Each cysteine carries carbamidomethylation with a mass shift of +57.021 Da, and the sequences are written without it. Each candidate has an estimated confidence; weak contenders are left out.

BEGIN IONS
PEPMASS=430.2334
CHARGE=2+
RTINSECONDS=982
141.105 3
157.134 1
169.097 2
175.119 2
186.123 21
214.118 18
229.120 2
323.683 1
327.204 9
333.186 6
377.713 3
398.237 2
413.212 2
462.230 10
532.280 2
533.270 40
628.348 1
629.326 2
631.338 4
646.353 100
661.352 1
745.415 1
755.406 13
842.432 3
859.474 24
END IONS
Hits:
#1 NVLAESAR: 99%
Matched intensity: 87%
Observed mass: 858.452 Da
Order not shown by the fragments: S6-A7
Peak annotations:
mz,ion
175.12,y1
186.12,a2
214.12,b2
323.68,y6^2
327.20,b3
333.19,y3
398.24,b4
462.23,y4
533.27,y5
628.35,y6-18
629.33,y6-17
646.35,y6
745.42,y7
859.47,p

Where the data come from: Proteolysis: trypsin.